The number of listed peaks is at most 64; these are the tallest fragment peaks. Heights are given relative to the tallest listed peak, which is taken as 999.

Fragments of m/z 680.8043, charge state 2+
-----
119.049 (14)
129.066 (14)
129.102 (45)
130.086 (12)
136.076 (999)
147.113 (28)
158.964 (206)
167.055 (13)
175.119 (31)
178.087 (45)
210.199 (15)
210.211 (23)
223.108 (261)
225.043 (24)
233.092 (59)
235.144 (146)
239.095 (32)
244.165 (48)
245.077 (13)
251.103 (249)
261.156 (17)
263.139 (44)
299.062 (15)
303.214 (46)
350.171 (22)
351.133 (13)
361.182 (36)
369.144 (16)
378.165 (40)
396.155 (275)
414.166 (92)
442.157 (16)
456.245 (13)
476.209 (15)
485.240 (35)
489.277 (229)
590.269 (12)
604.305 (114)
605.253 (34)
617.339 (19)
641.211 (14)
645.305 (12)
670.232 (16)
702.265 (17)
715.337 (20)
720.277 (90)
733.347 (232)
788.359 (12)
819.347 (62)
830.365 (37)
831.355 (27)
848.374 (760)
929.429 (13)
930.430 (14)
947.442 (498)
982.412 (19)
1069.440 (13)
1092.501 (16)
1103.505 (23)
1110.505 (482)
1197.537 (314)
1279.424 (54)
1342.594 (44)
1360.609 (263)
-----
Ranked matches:
1. YSYVDEDGERK (confident)
Modifications: none
Formula: C58H85N15O23
Error: -0.2 ppm
Bonds covered: 9 of 10
Residues the ladder does not order: G8-E9
What each peak is: {"147.113": "y1 +K", "303.214": "y2 +R", "489.277": "y4 +GE", "604.305": "y5 +D", "733.347": "y6 +E", "848.374": "y7 +D", "947.442": "y8 +V", "1110.505": "y9 +Y", "1197.537": "y10 +S", "251.103": "b2 +YS", "414.166": "b3 +Y", "129.102": "y1-H2O", "130.086": "y1-NH3", "715.337": "y6-H2O", "830.365": "y7-H2O", "831.355": "y7-NH3", "929.429": "y8-H2O", "1092.501": "y9-H2O", "590.269": "y10-H2O^2", "233.092": "b2-H2O", "396.155": "b3-H2O", "223.108": "a2", "1360.609": "precursor", "235.144": "internal-YV-CO", "245.077": "internal-DE", "263.139": "internal-YV", "350.171": "internal-SYV", "378.165": "internal-YVD", "136.076": "Y immonium", "930.430": "y8-H2O 13C"}

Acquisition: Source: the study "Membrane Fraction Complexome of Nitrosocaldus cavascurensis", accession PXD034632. Biological source: Candidatus Nitrosocaldus cavascurensis. Conditions of this sample: material: cell membrane fraction; medium: freshwater medium with 1 mM ammonium chloride and 1 mM pyruvate; setting: bioreactor batch culture at 68 °C, pH 7.0; extract: n-dodecyl-beta-D-maltoside solubilized membrane proteins, blue-native PAGE gel bands. Enzyme used for proteolysis: trypsin. MS used: Q Exactive HF. Fragment m/z values are singly charged equivalents where a charge could be assigned, and as recorded otherwise.